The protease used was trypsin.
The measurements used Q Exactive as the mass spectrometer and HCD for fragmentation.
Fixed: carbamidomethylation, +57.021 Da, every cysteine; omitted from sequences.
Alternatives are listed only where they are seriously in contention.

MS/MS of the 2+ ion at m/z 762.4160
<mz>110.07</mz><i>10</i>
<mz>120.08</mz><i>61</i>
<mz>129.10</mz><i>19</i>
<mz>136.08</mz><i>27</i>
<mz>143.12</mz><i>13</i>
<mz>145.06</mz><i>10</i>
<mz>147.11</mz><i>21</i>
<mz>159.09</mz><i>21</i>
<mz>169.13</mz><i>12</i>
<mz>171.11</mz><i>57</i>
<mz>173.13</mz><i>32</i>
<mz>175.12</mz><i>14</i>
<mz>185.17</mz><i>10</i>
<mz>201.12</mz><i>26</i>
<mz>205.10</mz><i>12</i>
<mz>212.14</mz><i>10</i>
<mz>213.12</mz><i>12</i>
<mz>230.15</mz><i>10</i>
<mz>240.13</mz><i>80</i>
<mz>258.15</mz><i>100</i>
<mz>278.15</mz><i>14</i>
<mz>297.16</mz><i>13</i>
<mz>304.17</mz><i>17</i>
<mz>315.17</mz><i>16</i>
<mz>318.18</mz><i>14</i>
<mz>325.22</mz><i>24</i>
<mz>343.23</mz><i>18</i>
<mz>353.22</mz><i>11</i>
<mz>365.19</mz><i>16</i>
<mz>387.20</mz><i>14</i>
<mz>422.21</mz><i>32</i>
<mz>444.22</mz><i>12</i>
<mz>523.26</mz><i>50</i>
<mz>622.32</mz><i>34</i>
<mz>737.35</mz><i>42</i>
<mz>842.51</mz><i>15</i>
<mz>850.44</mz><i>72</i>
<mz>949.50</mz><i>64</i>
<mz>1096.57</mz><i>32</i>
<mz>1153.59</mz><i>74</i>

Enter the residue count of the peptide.
The peptide has 15 residues.

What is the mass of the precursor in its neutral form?
The m/z less the proton mass (1.00728), all multiplied by 2, is 1522.817 Da.

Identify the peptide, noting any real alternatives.
1. LGSLGFVIDVTGSMK (probable, 90%)

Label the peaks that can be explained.
258.15 is b3, 240.13 is b3-H2O, 1153.59 is y11, 850.44 is y8, 949.50 is y9, 120.08 is imm. F, 171.11 is b2, 523.26 is y5, 737.35 is y7, 622.32 is y6, 173.13 is int(SL-CO), 422.21 is y4, 1096.57 is y10, 201.12 is int(SL), 147.11 is y1, 129.10 is y1-H2O, 304.17 is int(GFV), 315.17 is int(GSLG), 365.19 is y3, 278.15 is y2, 318.18 is int(LGF), 143.12 is a2, 205.10 is int(GF), 353.22 is b4-H2O, 230.15 is a3, 145.06 is int(GS)

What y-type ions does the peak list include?
y1, y2, y3, y4, y5, y6, y7, y8, y9, y10 and y11.

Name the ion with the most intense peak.
You are looking at b3 at m/z 258.15, which corresponds to the first 3 residues (LGS), charge 1+.

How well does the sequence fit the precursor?
From the calculated m/z, 762.4105, an error of +7.2 ppm follows.